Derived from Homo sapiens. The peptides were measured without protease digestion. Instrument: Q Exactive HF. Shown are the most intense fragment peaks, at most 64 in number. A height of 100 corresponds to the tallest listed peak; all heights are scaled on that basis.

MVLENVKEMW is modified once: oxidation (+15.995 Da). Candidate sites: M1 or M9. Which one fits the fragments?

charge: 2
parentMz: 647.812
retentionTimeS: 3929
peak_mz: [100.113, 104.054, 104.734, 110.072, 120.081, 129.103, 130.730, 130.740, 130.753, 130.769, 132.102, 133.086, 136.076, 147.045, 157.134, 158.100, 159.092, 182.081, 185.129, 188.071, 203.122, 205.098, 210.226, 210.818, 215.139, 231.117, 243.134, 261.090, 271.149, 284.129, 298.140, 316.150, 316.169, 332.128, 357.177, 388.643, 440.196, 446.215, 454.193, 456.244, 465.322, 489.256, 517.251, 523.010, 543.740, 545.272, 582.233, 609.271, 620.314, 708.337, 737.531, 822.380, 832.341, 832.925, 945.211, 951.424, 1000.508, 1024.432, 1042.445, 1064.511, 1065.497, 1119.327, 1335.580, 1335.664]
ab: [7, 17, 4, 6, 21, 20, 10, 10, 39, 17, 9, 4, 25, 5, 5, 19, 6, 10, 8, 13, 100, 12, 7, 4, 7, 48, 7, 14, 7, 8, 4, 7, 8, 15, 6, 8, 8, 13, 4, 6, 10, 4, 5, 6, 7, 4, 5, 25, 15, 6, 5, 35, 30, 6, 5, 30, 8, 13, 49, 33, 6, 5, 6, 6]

Evidence: b2 at 231.117, y6 at 822.380 and y8 at 1064.511. Fits M9. Does not fit M1. M9 is the modified position, so the peptide reads MVLENVKEM(+15.99)W.

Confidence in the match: 99%
Assignments:
mz,ion
104.054,immonium M
159.092,immonium W
203.122,a2
205.098,y1
231.117,b2
357.177,int(LEN)
456.244,int(VLEN)
545.272,y4-CH4SO
609.271,y4
708.337,y5
822.380,y6
951.424,y7
1000.508,y8-CH4SO
1064.511,y8